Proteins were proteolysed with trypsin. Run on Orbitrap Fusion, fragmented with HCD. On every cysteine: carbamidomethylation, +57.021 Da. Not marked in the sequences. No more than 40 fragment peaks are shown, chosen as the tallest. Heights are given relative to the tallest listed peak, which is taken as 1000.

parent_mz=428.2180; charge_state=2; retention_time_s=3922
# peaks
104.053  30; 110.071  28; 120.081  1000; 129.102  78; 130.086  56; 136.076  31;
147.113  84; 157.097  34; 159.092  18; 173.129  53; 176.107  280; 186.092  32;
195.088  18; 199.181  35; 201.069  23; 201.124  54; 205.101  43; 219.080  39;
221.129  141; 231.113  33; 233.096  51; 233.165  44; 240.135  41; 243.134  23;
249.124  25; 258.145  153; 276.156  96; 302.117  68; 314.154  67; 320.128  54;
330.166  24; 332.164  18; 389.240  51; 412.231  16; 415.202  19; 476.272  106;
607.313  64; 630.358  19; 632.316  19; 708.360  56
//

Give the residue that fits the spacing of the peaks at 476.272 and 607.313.
The gap amounts to 131.041; the matching residue is methionine (M) at residue mass 131.040.

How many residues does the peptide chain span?
The peptide has 7 residues.

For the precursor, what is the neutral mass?
From (m/z − 1.00728) × 2 we get 854.421 Da.

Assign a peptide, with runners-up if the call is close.
FTMSLEK
Posterior probability: 99%

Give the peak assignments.
147.113: y1, 276.156: y2, 389.240: y3, 476.272: y4, 607.313: y5, 708.360: y6, 249.124: b2, 129.102: y1-H2O, 130.086: y1-NH3, 258.145: y2-H2O, 231.113: b2-H2O, 221.129: a2, 173.129: internal SL-CO, 201.069: internal MS-H2O, 201.124: internal SL, 205.101: internal TM-CO, 219.080: internal MS, 233.096: internal TM, 243.134: internal LE, 302.117: internal TMS-H2O, 314.154: internal MSL-H2O, 320.128: internal TMS, 330.166: internal SLE, 332.164: internal MSL, 104.053: imm(M), 120.081: imm(F)

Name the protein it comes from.
DNA polymerase III, beta subunit (dnaN, D5RAM5), residues 129 to 135.

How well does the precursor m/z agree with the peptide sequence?
By calculation the m/z is 428.2177, which means an error of +0.8 ppm.

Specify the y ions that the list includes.
y1, y2, y3, y4, y5 and y6.